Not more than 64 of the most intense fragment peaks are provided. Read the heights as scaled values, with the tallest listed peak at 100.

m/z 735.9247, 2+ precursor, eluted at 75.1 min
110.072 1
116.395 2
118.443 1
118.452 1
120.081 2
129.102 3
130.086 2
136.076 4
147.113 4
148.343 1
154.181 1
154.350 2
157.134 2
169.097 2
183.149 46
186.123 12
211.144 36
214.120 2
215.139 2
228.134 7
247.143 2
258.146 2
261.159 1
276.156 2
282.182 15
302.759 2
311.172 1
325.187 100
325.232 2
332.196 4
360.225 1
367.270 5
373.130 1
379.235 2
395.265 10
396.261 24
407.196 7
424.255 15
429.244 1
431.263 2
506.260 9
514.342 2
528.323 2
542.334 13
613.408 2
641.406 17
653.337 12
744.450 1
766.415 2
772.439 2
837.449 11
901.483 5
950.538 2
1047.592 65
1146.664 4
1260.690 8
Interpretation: PLNVPIAIFVMEK
Estimated confidence: 99%
PTMs: none | Chemical formula: C70H115N15O17S | Calculated mass: 1469.8316 Da | Precursor error: +2.2 ppm | Intensity explained: 89% | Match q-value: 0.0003 | Measured neutral mass: 1469.835 Da | Residues whose order the peaks leave open: P1-L2
Assignments: y1+ = 147.113; y2+ = 276.156; y3+ = 407.196; y4+ = 506.260; y5+ = 653.337; y6+ = 766.415; y7+ = 837.449; y8+ = 950.538; y9+ = 1047.592; y10+ = 1146.664; b2+ = 211.144; b3+ = 325.187; b4+ = 424.255; y1-H2O+ = 129.102; y1-NH3+ = 130.086; y2-H2O+ = 258.146; a2+ = 183.149; a4+ = 396.261; NV-CO internal = 186.123; NV internal = 214.120; LN internal = 228.134; FV internal = 247.143; IF internal = 261.159; PIA internal = 282.182; NVP internal = 311.172; AIF internal = 332.196; PIAI internal = 395.265; AIFV internal = 431.263; PIAIF internal = 542.334; PIAIFV internal = 641.406; imm. F = 120.081

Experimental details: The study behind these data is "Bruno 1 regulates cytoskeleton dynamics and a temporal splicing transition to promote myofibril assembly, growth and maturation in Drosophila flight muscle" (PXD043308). Species: Drosophila melanogaster. The peptides come from proteins digested with trypsin. Run on Q Exactive HF, fragmented with HCD.